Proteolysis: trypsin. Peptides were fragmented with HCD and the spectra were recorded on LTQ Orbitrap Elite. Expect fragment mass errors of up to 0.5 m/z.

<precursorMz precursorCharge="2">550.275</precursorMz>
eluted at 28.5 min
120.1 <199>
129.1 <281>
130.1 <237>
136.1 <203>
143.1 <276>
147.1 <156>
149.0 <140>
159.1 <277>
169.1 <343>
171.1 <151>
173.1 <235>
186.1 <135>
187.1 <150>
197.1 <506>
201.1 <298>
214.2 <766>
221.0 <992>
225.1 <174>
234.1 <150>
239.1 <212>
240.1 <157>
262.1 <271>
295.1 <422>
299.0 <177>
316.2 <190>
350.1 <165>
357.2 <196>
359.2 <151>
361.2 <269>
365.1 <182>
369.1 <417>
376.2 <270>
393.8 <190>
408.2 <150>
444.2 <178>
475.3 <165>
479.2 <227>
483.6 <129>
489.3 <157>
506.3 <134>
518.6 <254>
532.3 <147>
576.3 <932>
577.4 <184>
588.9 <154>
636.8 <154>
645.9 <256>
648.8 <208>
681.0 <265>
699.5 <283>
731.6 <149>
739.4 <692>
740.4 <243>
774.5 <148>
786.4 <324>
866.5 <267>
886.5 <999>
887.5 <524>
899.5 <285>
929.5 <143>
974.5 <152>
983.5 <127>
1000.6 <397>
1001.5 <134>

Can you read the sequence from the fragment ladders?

The precursor at m/z 550.275 with charge 2+ has a neutral mass of 1098.535 Da.

y series from the C-terminal end, starting value H2O + H+ (19.018):
y1 147.1: +128.1 = K/Q
y2 262.1: +115.0 = D
y3 376.2: +114.1 = N
y4 489.3: +113.1 = L/I
y5 576.3: +87.0 = S
y6 739.4: +163.1 = Y
y7 886.5: +147.1 = F
y8 1000.6: +114.1 = N
End of the y ladder to MH+: 98.9 = V

b series, N-terminal end first, starting from the mass of a proton (1.007):
b2 214.2: +213.2 = a mass that would fit G + R, or N + V
b3 361.2: +147.0 = F

VNFYSLNDK, calculated mass 1098.535 Da, is the peptide that was matched. The ladders do not distinguish L from I or K from Q.

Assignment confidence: very strong
Interpreted peaks: 120.1 [F immonium], 129.1 [y1-H2O], 136.1 [Y immonium], 147.1 [y1], 186.1 [a2], 197.1 [b2-NH3], 214.2 [b2], 262.1 [y2], 359.2 [y3-NH3], 361.2 [b3], 376.2 [y3], 489.3 [y4], 506.3 [b4-H2O], 576.3 [y5], 577.4 [y5 iso1], 739.4 [y6], 740.4 [y6 iso1], 886.5 [y7], 887.5 [y7 iso1], 1000.6 [y8], 1001.5 [y8 iso1]